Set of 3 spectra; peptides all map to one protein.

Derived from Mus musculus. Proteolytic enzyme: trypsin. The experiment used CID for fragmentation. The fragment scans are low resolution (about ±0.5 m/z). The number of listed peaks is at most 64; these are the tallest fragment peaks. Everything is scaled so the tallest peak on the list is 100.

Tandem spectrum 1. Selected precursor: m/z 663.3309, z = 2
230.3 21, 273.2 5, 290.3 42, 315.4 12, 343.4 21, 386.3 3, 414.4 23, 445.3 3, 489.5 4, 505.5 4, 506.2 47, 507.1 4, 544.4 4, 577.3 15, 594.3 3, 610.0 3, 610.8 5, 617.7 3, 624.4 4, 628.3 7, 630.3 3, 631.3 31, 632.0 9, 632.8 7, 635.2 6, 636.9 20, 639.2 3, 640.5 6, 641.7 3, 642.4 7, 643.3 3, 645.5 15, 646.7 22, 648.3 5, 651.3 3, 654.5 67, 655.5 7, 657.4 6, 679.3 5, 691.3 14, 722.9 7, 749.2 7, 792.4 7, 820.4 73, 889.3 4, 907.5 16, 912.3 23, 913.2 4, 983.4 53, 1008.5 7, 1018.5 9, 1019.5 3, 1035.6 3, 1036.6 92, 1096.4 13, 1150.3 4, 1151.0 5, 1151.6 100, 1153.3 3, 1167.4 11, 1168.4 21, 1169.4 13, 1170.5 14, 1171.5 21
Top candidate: [+229.1629]-LAYNESEDR (almost certain, 99%)
Ion assignments:
ion	m/z
y2-NH3	273.2
y2	290.3
a1	315.4
b1	343.4
a2	386.3
b2	414.4
y4	506.2
y4 13C	507.1
b3	577.3
y5	635.2
prec-H2O^2	654.5
b4	691.3
y6	749.2
b5	820.4
b6	907.5
y7	912.3
y7 13C	913.2
y8	983.4
a7	1008.5
b7-H2O	1018.5
b7	1036.6
b8	1151.6

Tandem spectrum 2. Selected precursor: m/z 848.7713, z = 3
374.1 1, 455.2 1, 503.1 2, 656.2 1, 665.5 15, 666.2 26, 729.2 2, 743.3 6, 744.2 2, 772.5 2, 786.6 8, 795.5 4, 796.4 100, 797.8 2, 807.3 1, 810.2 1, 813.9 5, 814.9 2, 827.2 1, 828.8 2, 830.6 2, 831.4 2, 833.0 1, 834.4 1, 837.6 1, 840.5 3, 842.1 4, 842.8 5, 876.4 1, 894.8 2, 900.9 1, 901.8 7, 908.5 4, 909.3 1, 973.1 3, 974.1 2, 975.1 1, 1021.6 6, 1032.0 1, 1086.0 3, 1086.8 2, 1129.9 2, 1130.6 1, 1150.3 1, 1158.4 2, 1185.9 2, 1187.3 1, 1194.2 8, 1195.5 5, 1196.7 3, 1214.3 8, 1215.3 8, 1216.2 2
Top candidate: [+229.1629]-GPVMEVPC[+57.0215]DK[+229.1629]PFPEEQAR (almost certain, 99%)
Ion assignments:
ion	m/z
y4	503.1
y9^2	666.2
y6	729.2
b5	743.3
b5 13C	744.2
b6	842.1
b12^2	908.5
y8	973.1
y8 13C	974.1
b14^2	1021.6
b15^2	1086.0
b9	1214.3
b9 13C	1215.3

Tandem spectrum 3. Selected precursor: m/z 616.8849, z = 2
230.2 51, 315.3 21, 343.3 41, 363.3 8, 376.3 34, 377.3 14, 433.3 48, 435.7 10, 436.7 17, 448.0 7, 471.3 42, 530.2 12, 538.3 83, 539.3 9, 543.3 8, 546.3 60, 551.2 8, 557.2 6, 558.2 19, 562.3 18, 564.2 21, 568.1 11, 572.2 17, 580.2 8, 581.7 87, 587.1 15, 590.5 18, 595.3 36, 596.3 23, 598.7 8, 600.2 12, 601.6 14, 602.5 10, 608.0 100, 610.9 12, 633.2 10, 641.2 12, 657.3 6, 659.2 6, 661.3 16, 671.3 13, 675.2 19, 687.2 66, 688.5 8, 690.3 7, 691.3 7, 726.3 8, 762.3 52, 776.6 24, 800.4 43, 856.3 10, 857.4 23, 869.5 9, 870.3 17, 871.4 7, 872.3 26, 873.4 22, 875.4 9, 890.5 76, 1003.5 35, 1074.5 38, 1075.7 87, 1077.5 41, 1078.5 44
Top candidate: [+229.1629]-LQSEIGK[+229.1629] (almost certain, 99%)
Ion assignments:
ion	m/z
a1	315.3
b1	343.3
y1	376.3
y2	433.3
b2	471.3
a3	530.2
y3	546.3
b3	558.2
prec-H2O^2	608.0
y4-H2O	657.3
y4	675.2
b4	687.2
y5	762.3
b5	800.4
b6	857.4
y6	890.5

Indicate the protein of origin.
Calcium/calmodulin-dependent protein kinase kinase 1 (Camkk1, Q8VBY2).

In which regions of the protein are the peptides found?
LQSEIGK (130-136), LAYNESEDR (144-152), GPVMEVPCDKPFPEEQAR (236-253).

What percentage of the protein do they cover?
34 of 505 residues, which is 7%.